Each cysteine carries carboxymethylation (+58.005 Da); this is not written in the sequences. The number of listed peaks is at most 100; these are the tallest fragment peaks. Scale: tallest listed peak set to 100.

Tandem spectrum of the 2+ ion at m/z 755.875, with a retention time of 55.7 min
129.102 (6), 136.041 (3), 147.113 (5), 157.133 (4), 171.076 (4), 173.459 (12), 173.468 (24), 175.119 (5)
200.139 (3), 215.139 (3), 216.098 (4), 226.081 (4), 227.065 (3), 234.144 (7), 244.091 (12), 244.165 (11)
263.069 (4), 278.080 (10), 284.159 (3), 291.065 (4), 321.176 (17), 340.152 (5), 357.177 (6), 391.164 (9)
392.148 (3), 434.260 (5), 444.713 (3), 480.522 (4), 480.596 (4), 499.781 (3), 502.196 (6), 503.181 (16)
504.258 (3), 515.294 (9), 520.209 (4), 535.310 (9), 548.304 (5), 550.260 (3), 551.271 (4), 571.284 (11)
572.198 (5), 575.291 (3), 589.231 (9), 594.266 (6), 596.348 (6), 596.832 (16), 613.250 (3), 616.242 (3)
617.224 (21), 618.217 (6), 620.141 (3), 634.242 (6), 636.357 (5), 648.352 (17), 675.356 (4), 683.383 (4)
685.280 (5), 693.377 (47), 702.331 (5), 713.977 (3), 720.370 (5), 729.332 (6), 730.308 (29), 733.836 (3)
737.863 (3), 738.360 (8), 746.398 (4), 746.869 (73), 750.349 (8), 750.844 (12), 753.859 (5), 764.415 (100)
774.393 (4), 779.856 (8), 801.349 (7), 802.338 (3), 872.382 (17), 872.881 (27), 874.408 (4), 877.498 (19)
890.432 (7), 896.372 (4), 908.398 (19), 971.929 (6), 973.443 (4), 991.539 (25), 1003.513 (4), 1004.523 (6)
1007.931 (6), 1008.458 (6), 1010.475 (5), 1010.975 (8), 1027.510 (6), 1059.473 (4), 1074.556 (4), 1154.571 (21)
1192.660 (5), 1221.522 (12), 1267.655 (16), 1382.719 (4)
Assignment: QDLM[Dioxidation]NIAGTTLSSK 0.90
Modifications: dioxidation on M4
Calculated monoisotopic mass: 1509.7345 Da
Bonds covered: 12 of 13
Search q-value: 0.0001
Order not fixed by the main ion series: Q1-D2
Peak annotations:
  129.102 y1-18
  147.113 y1
  215.139 internal-TL
  216.098 a2
  226.081 b2-18
  227.065 b2-17
  234.144 y2
  244.091 b2
  278.080 internal-M[Dioxidation]N
  321.176 y3
  340.152 b3-17
  357.177 b3
  391.164 internal-LM[Dioxidation]N
  392.148 internal-DLM[Dioxidation]
  434.260 y4
  502.196 b4-18
  503.181 b4-17
  520.209 b4
  535.310 y5
  616.242 b5-18
  617.224 b5-17
  636.357 y6
  693.377 y7
  730.308 b6-17
  746.398 y8-18
  746.869 prec-18(2+)
  764.415 y8
  801.349 b7-17
  877.498 y9
  991.539 y10
  1059.473 b10-18
  1154.571 y11
  1267.655 y12

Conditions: The analysed material came from Sus scrofa. Protease for the digest: trypsin. Measured on Orbitrap Fusion.